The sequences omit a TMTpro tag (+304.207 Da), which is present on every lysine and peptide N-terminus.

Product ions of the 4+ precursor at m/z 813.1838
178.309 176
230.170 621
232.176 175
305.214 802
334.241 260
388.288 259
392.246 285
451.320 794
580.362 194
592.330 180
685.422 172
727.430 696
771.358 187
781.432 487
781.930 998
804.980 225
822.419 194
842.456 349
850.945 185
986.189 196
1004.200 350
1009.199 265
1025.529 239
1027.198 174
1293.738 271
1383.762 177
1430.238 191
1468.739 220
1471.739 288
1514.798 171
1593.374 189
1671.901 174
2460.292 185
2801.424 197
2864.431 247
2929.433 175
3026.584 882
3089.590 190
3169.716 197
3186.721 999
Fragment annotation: 305.214 tag ion; 392.246 b(1); 451.320 y(1); 580.362 y(2); 592.330 b(3); 727.430 y(3); 822.419 b(5); 842.456 y(4); 1383.762 b(7); 1514.798 b(8)
Best match: SAETEKEMANM[+15.9949]KEDFEK - 0.90 / SAETEKEM[+15.9949]ANMKEDFEK - 0.10
The doubt is over which residue is modified.
Elemental formula: C115[13C]28H233N25[15N]8O46S2 | Precursor error: +0.3 ppm | Share of listed intensity explained: 29% | Bond coverage: 9 of 16 | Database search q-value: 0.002 | Species: Mus musculus | Measured neutral mass: 3248.706 Da | Residues the ladder does not order: A2-E3, T4-E5, K6-E7, A9-E13

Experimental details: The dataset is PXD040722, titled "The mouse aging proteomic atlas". Organism(s): Mus musculus. Protease used: trypsin. The mass spectrometer used for acquisition was Orbitrap Fusion Lumos.